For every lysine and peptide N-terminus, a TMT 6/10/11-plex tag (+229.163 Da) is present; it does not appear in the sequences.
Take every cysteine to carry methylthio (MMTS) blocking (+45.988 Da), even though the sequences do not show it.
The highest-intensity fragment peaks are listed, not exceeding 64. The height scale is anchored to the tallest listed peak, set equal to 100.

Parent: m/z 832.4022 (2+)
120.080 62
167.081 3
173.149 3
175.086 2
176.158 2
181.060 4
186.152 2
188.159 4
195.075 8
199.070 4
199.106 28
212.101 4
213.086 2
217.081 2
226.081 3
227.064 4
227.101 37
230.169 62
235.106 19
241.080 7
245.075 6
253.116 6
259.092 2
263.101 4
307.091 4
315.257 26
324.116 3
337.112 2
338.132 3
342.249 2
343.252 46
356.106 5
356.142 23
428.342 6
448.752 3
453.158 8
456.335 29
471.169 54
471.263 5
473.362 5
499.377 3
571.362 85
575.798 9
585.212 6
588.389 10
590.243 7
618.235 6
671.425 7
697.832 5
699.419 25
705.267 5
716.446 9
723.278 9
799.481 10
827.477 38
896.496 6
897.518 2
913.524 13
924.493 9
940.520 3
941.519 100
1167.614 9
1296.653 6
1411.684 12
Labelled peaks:
y2 +FS: 253.116
y6: 723.278
b1 +L: 343.252
b2 +L: 456.335
b3 +D: 571.362
b4 +Q: 699.419
b5 +Q: 827.477
b6 +N: 941.519
b8 +PE: 1167.614
b9 +E: 1296.653
b10 +D: 1411.684
y2-18: 235.106
y6-18: 705.267
b6-17: 924.493
a1: 315.257
a2: 428.342
a4: 671.425
a5: 799.481
a6: 913.524
int PE-28: 199.106
int NP: 212.101
int ED-28: 217.081
int ED-18: 227.064
int PE: 227.101
int EE-18: 241.080
int ED: 245.075
int EE: 259.092
int DF: 263.101
int PEE-18: 338.132
int PEE: 356.142
int PEED: 471.169
int PEEDF: 618.235
F immonium: 120.080
cleaved tag: 230.169
Matches:
- LLDQQNPEEDFS (confidence 99%)
Molecular formula: C69[13C]4H111N16[15N]O27
Monoisotopic mass: 1662.7940 Da
Precursor mass error: -2.5 ppm
Intensity explained: 85%
Organism: Rattus norvegicus
Observed mass: 1662.790 Da

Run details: Species in the dataset: Mus musculus and Rattus norvegicus. Peptides were generated by digestion with trypsin. MS/MS acquired on Q Exactive HF.